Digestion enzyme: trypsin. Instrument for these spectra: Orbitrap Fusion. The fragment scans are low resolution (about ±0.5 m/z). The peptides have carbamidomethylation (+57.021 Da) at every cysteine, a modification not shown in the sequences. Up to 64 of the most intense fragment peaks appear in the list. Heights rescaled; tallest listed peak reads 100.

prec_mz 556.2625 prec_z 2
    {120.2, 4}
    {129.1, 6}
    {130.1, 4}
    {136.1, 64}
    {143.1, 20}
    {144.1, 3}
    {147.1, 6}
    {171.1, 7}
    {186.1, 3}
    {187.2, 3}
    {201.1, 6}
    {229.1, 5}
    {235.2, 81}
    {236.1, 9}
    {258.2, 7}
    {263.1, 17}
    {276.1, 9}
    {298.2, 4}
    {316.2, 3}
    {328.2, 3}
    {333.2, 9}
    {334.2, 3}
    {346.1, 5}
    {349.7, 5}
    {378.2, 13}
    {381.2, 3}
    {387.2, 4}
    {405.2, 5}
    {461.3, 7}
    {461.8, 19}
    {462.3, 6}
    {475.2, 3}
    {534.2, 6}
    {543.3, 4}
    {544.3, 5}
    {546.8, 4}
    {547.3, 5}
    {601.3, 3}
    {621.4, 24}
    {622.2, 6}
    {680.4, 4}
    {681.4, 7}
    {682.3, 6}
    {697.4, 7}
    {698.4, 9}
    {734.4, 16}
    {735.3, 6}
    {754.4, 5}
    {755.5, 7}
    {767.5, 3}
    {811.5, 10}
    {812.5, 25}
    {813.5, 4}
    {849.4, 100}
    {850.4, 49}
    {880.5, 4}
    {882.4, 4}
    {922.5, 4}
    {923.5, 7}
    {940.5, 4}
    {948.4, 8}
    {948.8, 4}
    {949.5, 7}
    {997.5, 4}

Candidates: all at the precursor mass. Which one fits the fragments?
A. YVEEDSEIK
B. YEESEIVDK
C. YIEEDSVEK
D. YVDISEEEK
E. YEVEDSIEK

YVDISEEEK, listed as D.

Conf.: secure
Annotation: 147.1 is y(1), 276.1 is y(2), 405.2 is y(3), 534.2 is y(4), 621.4 is y(5), 734.4 is y(6), 849.4 is y(7), 948.4 is y(8), 263.1 is b(2), 378.2 is b(3), 129.1 is y(1)-H2O, 258.2 is y(2)-H2O, 387.2 is y(3)-H2O, 235.2 is a(2), 547.3 is precursor-H2O++, 622.2 is y(5) iso1, 735.3 is y(6) iso1, 850.4 is y(7) iso1